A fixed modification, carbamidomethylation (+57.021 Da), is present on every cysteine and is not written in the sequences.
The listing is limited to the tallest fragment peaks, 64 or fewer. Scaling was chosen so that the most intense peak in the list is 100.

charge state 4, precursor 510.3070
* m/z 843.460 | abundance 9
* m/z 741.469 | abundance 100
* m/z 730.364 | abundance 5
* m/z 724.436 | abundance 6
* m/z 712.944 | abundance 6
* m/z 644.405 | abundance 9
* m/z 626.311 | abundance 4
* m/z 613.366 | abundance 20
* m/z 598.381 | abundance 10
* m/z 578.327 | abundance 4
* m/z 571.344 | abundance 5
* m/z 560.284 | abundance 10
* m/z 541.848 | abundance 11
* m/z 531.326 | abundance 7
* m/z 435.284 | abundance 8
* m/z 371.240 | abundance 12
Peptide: AKESAKDIINVKPLIDRK (high, 90%)
Mods: none
Formula: C90H160N26O27
Explained intensity: 79%
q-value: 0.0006
Neutral mass: 2037.199 Da
Residues the ladder does not order: A1-D7, N10-V11, I15-K18
Ions assigned:
371.240 → y6++
435.284 → y7++
531.326 → y4+
541.848 → y9++
598.381 → y10++
644.405 → y5+
724.436 → y6-NH3+
730.364 → b7+
741.469 → y6+
843.460 → b8+

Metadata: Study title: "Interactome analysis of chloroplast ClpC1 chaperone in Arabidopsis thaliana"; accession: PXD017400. Taxonomy: Arabidopsis thaliana. Recorded for this sample: material: rosette leaf, StrepTactin affinity eluate. The proteins had been digested by trypsin. Measured on Q Exactive.